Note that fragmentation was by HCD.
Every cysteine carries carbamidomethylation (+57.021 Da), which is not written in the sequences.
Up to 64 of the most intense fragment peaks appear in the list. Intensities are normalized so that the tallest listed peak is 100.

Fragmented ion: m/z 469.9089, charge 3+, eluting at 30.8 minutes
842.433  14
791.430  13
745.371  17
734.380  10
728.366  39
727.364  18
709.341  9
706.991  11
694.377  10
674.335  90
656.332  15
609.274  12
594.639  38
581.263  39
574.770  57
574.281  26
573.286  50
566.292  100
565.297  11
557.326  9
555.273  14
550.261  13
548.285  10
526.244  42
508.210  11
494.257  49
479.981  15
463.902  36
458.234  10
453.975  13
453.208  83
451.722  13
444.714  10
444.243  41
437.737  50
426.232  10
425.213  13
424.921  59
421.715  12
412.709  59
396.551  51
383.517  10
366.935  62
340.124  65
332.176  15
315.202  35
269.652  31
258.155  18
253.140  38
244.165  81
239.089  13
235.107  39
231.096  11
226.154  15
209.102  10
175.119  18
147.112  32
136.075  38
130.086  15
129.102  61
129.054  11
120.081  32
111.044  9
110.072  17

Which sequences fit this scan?
SDHLLPATEEAPK, firm

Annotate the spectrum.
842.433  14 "?"
791.430  13 "?"
745.371  17 "y7"
734.380  10 "b7"
728.366  39 "?"
727.364  18 "y7-H2O"
709.341  9 "?"
706.991  11 "?"
694.377  10 "?"
674.335  90 "y6"
656.332  15 "?"
609.274  12 "?"
594.639  38 "?"
581.263  39 "?"
574.770  57 "?"
574.281  26 "?"
573.286  50 "y5"
566.292  100 "b5"
565.297  11 "?"
557.326  9 "?"
555.273  14 "y5-H2O"
550.261  13 "?"
548.285  10 "b5-H2O"
526.244  42 "?"
508.210  11 "?"
494.257  49 "?"
479.981  15 "?"
463.902  36 "parent-H2O+++"
458.234  10 "?"
453.975  13 "?"
453.208  83 "b4"
451.722  13 "?"
444.714  10 "?"
444.243  41 "y4"
437.737  50 "?"
426.232  10 "y4-H2O"
425.213  13 "a4"
424.921  59 "?"
421.715  12 "y8++"
412.709  59 "y8-H2O++"
396.551  51 "?"
383.517  10 "?"
366.935  62 "?"
340.124  65 "b3"
332.176  15 "b6++"
315.202  35 "y3"
269.652  31 "?"
258.155  18 "?"
253.140  38 "?"
244.165  81 "y2"
239.089  13 "?"
235.107  39 "?"
231.096  11 "TE internal"
226.154  15 "y2-H2O"
209.102  10 "?"
175.119  18 "?"
147.112  32 "y1"
136.075  38 "?"
130.086  15 "y1-NH3"
129.102  61 "y1-H2O"
129.054  11 "?"
120.081  32 "?"
111.044  9 "?"
110.072  17 "imm H"

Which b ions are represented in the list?
b3, b4, b5, b6 and b7.

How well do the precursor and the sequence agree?
The calculated m/z equals 469.9087; accordingly, the error equals +0.5 ppm.

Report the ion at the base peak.
The annotation at m/z 566.292 is b5, which stands for the first 5 residues (SDHLL), charge 1+.

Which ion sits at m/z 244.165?
m/z 244.165 is due to y2, that is, the last 2 residues (PK), charge 1+.